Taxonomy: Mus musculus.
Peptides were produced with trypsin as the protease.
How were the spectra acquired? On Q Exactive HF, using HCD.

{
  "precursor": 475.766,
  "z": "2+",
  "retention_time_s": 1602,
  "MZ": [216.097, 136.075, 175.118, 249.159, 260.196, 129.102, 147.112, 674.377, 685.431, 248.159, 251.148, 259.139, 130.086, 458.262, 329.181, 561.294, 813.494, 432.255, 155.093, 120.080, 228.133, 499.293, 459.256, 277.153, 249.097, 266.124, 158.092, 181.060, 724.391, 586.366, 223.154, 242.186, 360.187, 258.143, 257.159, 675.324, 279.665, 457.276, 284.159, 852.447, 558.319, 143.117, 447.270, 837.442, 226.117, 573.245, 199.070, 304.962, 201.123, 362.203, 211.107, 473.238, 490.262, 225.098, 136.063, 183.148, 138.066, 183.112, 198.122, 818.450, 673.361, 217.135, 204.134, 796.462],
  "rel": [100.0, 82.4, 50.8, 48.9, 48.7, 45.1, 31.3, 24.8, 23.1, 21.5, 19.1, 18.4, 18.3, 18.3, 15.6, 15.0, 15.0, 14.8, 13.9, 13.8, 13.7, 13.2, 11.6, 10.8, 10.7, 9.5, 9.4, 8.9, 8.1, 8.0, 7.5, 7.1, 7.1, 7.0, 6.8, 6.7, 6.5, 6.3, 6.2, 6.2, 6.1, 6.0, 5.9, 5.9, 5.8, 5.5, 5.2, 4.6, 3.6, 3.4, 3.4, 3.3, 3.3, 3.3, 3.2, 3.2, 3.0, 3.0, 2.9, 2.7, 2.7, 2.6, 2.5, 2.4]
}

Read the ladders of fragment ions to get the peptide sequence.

Precursor m/z = 475.766, charge = 2+, neutral mass = 949.517 Da.

Beginning at water plus a proton (19.018), read the y ions from the C-terminus:
y1 147.112: +128.094 = K
y2 248.159: +101.047 = T
y3 362.203: +114.044 = N
y4 490.262: +128.059 = Q
y5 561.294: +71.032 = A
y6 674.377: +113.083 = L/I
y7 837.442: +163.065 = Y
The last y ion falls 113.08 short of MH+, which corresponds to L/I

Result: LYLAQNTK, 949.523 Da (calculated). Note that the steps do not separate L from I.

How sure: 0.99
Ion assignments: y1-H2O (129.10); y1-NH3 (130.09); immonium Y (136.08); y1 (147.11); y2 (248.16); a2 (249.16); b2-H2O (259.14); b2 (277.15); y6-NH3²⁺ (329.18); y3 (362.20); y4-NH3 (473.24); y4 (490.26); y5 (561.29); y6 (674.38); y7 (837.44)